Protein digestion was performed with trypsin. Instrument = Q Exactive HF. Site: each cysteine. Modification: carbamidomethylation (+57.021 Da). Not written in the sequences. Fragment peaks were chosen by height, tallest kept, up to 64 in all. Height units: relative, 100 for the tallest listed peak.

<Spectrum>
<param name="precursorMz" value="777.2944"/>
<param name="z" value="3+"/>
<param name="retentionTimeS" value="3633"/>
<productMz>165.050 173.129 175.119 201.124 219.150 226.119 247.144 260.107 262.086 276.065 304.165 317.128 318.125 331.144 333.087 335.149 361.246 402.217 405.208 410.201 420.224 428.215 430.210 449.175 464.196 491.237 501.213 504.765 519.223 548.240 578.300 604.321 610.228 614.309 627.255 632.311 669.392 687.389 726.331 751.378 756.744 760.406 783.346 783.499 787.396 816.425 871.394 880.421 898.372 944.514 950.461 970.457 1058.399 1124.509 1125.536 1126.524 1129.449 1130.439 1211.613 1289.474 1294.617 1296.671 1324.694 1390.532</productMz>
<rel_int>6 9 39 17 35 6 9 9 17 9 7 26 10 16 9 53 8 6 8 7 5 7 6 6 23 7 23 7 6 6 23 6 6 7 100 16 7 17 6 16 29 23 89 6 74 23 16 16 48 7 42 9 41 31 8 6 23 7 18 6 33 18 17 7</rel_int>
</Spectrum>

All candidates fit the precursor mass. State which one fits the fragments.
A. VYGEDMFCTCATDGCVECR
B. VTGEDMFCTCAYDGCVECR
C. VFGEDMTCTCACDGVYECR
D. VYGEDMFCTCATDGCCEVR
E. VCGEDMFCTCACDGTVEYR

C, namely VFGEDMTCTCACDGVYECR. b and y ions that find a matching peak: 3 for A, 8 for B, 14 for C, 1 for D and 3 for E.

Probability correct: 99%
Peak annotations:
627.255  y_4
783.346  y_6
335.149  y_2
898.372  y_7
1058.399  y_8
175.119  y_1
219.150  a_2
1129.449  y_9
464.196  y_3
262.086  int. TC
318.125  y_2-NH3
276.065  int. CD
333.087  int. CDG
247.144  b_2
1390.532  y_11
304.165  b_3
548.240  b_5
610.228  y_4-NH3
1289.474  y_10
726.331  y_5